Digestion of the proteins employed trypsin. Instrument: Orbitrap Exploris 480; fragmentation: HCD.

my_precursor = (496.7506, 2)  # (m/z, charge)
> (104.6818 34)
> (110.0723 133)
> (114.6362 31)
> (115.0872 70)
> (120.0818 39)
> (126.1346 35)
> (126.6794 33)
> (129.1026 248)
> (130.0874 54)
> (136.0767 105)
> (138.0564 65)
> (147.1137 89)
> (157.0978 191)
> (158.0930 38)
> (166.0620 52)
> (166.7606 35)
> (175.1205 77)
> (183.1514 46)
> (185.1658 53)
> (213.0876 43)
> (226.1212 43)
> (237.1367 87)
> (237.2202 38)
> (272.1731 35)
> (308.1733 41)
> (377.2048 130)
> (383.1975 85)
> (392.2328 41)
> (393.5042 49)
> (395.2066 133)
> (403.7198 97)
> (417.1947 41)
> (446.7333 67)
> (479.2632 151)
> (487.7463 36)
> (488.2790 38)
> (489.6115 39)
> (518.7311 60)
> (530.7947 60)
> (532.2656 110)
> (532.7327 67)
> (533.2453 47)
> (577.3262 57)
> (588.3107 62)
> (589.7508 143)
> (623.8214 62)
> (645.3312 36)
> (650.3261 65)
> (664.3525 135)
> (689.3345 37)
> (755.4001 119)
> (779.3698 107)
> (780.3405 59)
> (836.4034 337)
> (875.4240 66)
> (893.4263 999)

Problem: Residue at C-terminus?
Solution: Lysine [K].

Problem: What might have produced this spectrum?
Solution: {"VGGDSSLTEK": "confident"}

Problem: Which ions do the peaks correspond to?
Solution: 129.1026 is a2; 130.0874 is y1-NH3; 147.1137 is y1; 157.0978 is b2; 377.2048 is y3; 487.7463 is parent-H2O++; 577.3262 is y5; 664.3525 is y6; 836.4034 is y8; 893.4263 is y9

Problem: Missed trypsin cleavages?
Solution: Zero.

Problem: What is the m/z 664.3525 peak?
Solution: That's y6 at m/z 664.3525, in other words the last 6 residues (SSLTEK), charge 1+.

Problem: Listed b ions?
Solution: b2.